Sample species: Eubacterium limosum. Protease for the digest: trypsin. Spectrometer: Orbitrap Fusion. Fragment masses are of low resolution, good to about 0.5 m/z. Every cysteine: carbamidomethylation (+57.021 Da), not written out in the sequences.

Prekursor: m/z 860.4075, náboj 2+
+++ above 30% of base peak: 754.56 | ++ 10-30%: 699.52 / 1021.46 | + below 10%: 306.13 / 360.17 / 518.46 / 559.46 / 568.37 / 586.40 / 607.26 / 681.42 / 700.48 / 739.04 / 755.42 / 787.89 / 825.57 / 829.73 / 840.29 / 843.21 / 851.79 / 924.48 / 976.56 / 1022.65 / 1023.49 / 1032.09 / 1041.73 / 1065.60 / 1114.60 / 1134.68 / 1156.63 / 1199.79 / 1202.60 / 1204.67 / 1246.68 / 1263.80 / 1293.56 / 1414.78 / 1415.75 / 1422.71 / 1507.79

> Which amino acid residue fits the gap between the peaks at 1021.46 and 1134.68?
The residue matching the gap of 113.22 is leucine or isoleucine (L/I), residue mass 113.08.

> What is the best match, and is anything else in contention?
VIPFELPMGEGEDMR [almost certain]

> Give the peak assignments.
  754.56 y13++
  1021.46 y9+
  699.52 b6+
  1022.65 y9+ isotope
  700.48 b6+ isotope
  586.40 b5+
  1134.68 y10+
  681.42 b6-H2O+
  306.13 y2+
  1414.78 b13+
  1507.79 y13+
  851.79 precursor-H2O++
  1415.75 b13+ isotope

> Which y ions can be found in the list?
y2, y9, y10 and y13.

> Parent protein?
Elongation factor G (fusA, A0AAC9QUZ2), residues 158 to 172; number of other genes with the same peptide: 1.